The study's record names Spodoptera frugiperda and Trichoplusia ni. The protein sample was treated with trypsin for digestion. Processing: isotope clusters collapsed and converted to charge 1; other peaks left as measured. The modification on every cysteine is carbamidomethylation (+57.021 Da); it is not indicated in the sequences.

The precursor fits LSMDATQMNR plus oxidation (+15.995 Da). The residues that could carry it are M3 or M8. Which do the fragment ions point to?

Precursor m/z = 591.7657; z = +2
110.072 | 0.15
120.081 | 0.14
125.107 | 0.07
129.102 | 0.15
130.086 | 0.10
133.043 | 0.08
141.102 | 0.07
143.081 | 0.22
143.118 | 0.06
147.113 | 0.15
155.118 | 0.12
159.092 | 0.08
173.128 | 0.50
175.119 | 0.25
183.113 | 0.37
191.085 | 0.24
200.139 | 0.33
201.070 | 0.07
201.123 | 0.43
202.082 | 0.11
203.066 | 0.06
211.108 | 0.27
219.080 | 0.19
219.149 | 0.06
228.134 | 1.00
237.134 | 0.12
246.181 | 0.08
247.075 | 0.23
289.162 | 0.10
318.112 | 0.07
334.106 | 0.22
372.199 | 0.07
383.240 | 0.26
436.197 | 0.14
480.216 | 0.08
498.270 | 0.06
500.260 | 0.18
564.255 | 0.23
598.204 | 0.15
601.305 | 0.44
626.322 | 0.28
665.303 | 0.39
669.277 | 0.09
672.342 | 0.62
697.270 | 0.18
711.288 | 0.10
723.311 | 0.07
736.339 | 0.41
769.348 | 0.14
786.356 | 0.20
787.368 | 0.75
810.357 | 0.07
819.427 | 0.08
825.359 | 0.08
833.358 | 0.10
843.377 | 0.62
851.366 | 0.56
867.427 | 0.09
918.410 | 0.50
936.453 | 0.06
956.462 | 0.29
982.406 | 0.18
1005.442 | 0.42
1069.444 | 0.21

The site of modification is M8; the peptide is LSMDATQM(+15.99)NR. A fit to y5+ at 665.303, y6+ at 736.339 and y7+ at 851.366 is obtained with M8 and not with M3.

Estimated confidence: very high, 99%
Marked peaks:
y1+	175.12
y2+	289.16
y3+	436.20
y4+	564.26
y5+	665.30
y6+	736.34
y7+	851.37
y8+	982.41
y9+	1069.44
b2+	201.12
y3-CH4SO+	372.20
y4-CH4SO+	500.26
y5-CH4SO+	601.31
y6-CH4SO+	672.34
y7-CH4SO+	787.37
y7-H2O+	833.36
y8-CH4SO+	918.41
y9-CH4SO+	1005.44
b2-H2O+	183.11
a2+	173.13
MDA internal	318.11
SMD internal	334.11